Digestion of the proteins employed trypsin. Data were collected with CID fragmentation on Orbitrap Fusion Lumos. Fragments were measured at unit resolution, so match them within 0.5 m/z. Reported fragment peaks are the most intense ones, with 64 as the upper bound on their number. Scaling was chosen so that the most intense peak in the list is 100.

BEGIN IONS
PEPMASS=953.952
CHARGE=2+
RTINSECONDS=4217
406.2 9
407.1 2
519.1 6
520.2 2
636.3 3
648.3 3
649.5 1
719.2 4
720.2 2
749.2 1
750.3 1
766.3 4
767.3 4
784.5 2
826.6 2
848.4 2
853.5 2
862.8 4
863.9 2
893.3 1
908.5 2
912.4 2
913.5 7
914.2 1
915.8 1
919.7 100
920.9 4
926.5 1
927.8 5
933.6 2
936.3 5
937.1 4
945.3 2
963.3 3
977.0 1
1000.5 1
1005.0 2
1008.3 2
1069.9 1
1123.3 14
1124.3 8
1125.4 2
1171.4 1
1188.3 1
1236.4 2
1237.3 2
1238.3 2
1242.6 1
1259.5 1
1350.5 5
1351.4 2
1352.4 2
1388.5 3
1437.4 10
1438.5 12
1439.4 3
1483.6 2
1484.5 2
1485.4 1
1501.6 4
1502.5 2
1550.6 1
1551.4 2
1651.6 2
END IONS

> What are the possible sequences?
LAATISNIC(cam)DEAEIC(cam)AR
Confidence: 0.99
Alternatives: none

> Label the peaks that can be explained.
{"406.2": "y3", "519.1": "y4", "648.3": "y5", "848.4": "y7", "963.3": "y8", "1123.3": "y9", "1236.4": "y10", "1350.5": "y11", "1437.4": "y12", "1259.5": "b12", "1388.5": "b13", "1501.6": "b14", "766.3": "b8-H2O", "767.3": "b8-NH3", "1483.6": "b14-H2O", "407.1": "y3 M+1", "520.2": "y4 M+1", "1124.3": "y9 M+1", "1237.3": "y10 M+1", "1351.4": "y11 M+1", "1502.5": "b14 M+1"}

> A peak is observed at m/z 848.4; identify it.
The annotation at m/z 848.4 is y7, which stands for the last 7 residues (EAEICAR), charge 1+.

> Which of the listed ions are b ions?
b12, b13 and b14.

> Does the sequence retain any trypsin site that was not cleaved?
Zero missed sites.